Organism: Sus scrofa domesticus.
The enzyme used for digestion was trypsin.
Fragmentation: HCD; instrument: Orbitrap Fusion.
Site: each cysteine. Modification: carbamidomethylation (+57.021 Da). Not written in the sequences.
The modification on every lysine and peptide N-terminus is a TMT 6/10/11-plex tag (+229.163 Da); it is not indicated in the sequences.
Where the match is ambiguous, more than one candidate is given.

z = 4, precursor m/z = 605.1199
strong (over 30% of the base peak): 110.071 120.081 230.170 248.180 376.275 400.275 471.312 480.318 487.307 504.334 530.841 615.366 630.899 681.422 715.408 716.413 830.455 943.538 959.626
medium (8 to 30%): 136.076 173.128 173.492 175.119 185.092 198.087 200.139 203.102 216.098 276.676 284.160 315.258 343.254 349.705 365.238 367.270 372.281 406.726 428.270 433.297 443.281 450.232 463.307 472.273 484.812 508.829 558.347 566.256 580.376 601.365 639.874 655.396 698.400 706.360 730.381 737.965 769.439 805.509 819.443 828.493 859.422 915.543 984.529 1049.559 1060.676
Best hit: GISQTNLITTVTPEKK (confident)
Molecular formula: C99[13C]12H192N23[15N]3O32 | Precursor mass error: -0.2 ppm | Matched intensity: 56% | Bond coverage: 13 of 15 | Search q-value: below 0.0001 | Residues the ladder does not order: G1-I2, P13-E14
Ions assigned: internal TT-H2O 185.092; internal SQ-H2O 198.087; internal TT 203.102; internal SQ 216.098; whole tag 230.170; y2++ 367.270; a2 372.281; y1 376.275; b2 400.275; y4-H2O++ 471.312; y4++ 480.318; b3 487.307; y5++ 530.841; y6++ 580.376; b4 615.366; y7++ 630.899; y8++ 681.422; b5-H2O 698.400; b5 716.413; y9++ 737.965; b6 830.455; a7 915.543; b7 943.538; y4 959.626; y5 1060.676